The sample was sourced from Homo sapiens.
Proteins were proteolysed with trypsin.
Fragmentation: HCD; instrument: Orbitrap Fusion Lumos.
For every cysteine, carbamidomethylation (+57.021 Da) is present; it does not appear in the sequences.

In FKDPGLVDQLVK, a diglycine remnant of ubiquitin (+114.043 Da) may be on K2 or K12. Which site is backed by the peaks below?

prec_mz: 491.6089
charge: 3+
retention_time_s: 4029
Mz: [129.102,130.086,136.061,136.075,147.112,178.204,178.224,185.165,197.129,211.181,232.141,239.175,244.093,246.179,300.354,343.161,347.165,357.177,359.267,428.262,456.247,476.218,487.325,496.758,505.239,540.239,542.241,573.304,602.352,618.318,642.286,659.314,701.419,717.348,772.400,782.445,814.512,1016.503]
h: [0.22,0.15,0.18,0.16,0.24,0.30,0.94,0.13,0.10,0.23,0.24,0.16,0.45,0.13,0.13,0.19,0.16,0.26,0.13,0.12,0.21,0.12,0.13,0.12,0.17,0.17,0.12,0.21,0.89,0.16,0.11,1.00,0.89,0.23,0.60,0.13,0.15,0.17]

Result: site K2, FK[GG]DPGLVDQLVK. When tested against y5 at 602.352, b5 at 659.314 and y6 at 701.419, the placement at K2 holds and the placement at K12 does not.

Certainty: 99%
Peak annotations: y1-H2O at 129.10, y1-NH3 at 130.09, y1 at 147.11, internal DQ at 244.09, y2 at 246.18, internal VDQ at 343.16, internal DQL at 357.18, y3 at 359.27, internal LVDQ at 456.25, y4 at 487.33, b3 at 505.24, y5 at 602.35, b5-NH3 at 642.29, b5 at 659.31, y6 at 701.42, b6 at 772.40, y7 at 814.51